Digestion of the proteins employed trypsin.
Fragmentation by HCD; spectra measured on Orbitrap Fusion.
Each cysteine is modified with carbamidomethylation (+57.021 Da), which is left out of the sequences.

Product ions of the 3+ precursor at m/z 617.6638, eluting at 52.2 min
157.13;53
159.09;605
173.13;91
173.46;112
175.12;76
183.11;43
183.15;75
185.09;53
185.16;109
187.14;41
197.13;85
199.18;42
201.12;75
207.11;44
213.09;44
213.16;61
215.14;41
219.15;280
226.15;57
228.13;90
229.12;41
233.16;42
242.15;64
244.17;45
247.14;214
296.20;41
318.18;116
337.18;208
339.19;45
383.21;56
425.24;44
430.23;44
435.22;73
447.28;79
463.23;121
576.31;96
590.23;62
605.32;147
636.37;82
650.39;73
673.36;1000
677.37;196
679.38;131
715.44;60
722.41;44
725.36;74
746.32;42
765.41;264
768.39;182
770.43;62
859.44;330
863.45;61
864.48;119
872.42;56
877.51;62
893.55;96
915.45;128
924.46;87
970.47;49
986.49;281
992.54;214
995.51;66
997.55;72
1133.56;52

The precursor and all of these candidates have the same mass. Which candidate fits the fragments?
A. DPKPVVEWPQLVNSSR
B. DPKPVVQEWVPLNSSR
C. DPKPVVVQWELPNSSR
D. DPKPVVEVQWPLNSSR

(D)
The b and y ions that match come to 6 for A, 7 for B, 6 for C and 13 for D.

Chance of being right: 99%
Assignments: W immonium 159.09; y1 175.12; a2 185.09; PV internal 197.13; VE-CO internal 201.12; b2 213.09; PK internal 226.15; VQ internal 228.13; VE internal 229.12; PVV internal 296.20; y6++ 337.18; b7++ 383.21; PVVE internal 425.24; y7++ 430.23; y4 463.23; y5 576.31; b6 636.37; PKPVVE internal 650.39; y6 673.36; b7 765.41; y7 859.44; b8 864.48; y8-NH3 970.47; b9 992.54
Likely co-fragmented peptide: VFAFYGLSGSGK [z=2] - b2 247.14; b3 318.18; y5 435.22; y7 605.32; y8 768.39; y9 915.45; y10 986.49; y11 1133.56